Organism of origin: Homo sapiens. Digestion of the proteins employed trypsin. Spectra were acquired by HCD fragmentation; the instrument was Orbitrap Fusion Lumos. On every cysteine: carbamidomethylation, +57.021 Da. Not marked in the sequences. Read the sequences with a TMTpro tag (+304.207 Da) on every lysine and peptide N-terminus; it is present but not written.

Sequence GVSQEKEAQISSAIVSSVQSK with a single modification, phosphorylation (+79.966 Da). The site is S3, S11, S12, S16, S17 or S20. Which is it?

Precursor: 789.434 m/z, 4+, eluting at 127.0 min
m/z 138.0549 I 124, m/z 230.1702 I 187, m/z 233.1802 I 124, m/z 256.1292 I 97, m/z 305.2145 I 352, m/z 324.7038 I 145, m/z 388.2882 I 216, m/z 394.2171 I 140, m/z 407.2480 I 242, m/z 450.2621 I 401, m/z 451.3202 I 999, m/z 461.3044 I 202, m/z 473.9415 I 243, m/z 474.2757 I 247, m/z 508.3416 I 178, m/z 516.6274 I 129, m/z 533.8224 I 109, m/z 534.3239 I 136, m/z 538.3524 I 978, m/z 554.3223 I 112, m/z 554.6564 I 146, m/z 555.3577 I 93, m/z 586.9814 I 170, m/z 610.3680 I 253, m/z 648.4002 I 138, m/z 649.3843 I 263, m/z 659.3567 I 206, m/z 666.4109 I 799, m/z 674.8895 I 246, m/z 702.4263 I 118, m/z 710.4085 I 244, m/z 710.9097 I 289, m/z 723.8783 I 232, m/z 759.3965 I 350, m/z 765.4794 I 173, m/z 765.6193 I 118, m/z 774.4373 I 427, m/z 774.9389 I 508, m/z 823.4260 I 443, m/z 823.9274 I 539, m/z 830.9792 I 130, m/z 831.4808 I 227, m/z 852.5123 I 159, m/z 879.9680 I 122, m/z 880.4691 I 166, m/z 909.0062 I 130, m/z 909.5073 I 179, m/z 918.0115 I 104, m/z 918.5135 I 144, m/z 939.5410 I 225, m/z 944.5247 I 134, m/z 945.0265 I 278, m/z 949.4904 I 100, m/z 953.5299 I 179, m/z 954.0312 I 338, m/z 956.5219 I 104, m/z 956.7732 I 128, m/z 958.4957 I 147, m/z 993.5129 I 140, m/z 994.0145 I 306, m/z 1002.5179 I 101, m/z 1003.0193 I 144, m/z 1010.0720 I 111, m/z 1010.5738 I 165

For b7^2+ at 723.8783, b8^2+ at 759.3965 and b9^2+ at 823.4260, S3 gives a match and placement on S11 gives none. S3 accounts for b7^2+ at 723.8783, b8^2+ at 759.3965 and b9^2+ at 823.4260, which S12 cannot do. Putting the modification on S3 matches b7^2+ at 723.8783, b8^2+ at 759.3965 and b9^2+ at 823.4260; putting it on S16 does not. Localized to S3: GVS(+79.97)QEKEAQISSAIVSSVQSK.

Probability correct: 99%
Ion assignments:
* 305.21 = intact tag
* 324.70 = y3-H2O^2+
* 451.32 = y1
* 461.30 = b2
* 538.35 = y2
* 610.37 = b6-H3PO4^2+
* 648.40 = y3-H2O
* 649.38 = y3-NH3
* 659.36 = b6^2+
* 666.41 = y3
* 674.89 = b7-H3PO4^2+
* 710.41 = b8-H3PO4^2+
* 710.91 = b8-H3PO4^2+ isotope
* 723.88 = b7^2+
* 759.40 = b8^2+
* 765.48 = y4
* 774.44 = b9-H3PO4^2+
* 774.94 = b9-H3PO4^2+ isotope
* 823.43 = b9^2+
* 823.93 = b9^2+ isotope
* 830.98 = b10-H3PO4^2+
* 831.48 = b10-H3PO4^2+ isotope
* 852.51 = y5
* 879.97 = b10^2+
* 880.47 = b10^2+ isotope
* 918.01 = b12-H3PO4^2+
* 918.51 = b12-H3PO4^2+ isotope
* 939.54 = y6
* 953.53 = b13-H3PO4^2+
* 954.03 = b13-H3PO4^2+ isotope
* 958.50 = b12-NH3^2+
* 993.51 = b13-H2O^2+
* 994.01 = b13-NH3^2+
* 1002.52 = b13^2+
* 1003.02 = b13^2+ isotope
* 1010.07 = b14-H3PO4^2+
* 1010.57 = b14-H3PO4^2+ isotope